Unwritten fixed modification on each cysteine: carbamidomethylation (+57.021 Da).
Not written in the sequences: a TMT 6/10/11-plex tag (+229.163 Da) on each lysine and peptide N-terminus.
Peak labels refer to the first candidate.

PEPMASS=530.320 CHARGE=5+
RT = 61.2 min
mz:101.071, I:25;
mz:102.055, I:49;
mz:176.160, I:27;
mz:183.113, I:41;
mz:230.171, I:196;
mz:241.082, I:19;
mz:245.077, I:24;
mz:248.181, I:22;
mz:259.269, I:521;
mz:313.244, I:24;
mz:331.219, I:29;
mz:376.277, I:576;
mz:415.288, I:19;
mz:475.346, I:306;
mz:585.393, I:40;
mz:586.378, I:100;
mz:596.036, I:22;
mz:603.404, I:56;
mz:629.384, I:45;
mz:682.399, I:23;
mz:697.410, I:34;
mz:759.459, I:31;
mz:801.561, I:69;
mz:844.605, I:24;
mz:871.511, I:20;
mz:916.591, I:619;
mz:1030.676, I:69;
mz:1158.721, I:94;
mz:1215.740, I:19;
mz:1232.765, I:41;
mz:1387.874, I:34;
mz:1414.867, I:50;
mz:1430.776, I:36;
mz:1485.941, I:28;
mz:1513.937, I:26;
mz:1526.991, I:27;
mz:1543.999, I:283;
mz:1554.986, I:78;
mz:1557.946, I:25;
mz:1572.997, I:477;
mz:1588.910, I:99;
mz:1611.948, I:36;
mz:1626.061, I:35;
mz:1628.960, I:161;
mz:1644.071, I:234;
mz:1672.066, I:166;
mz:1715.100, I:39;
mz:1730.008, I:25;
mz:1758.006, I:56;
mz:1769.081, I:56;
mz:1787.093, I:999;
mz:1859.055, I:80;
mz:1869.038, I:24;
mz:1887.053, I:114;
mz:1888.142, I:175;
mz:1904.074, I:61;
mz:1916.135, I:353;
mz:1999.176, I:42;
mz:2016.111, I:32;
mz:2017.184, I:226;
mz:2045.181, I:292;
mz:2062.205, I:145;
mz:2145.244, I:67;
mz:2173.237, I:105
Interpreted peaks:
376.28  y1
475.35  y2
603.40  y3
331.22  b1
801.56  b3
916.59  b4
1158.72  b6
1215.74  b7
1573.00  b8
1672.07  b9
1787.09  b10
1916.14  b11
2045.18  b12
682.40  b12^3
2173.24  b13
585.39  y3-H2O
586.38  y3-NH3
1554.99  b8-H2O
1769.08  b10-H2O
1644.07  a9
1888.14  a11
2017.18  a12
2145.24  a13
245.08  internal DE
415.29  internal GK
629.38  internal GKVD
101.07  imm Q
102.06  imm E
230.17  cleaved tag
Proposed peptide: TLKDLEGKVDEEQVK
Certainty: secure, 99%
Chemical formula: C106[13C]16H207N23[15N]4O36
Calculated mass: 2646.5615 Da
Explained intensity: 70%
Bonds covered: 12 of 14
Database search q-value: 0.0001
Precursor neutral mass: 2646.564 Da
Stretches of unproven order: L2-K3, L5-E6

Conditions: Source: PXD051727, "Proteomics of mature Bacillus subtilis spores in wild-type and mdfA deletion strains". The material is from Bacillus subtilis PY79. Recorded for this sample: strain: PY79; material: mature spores; extract: high pH reversed-phase peptide fraction; fraction: 4. The proteins had been digested by trypsin. Acquisition was done on Orbitrap Fusion.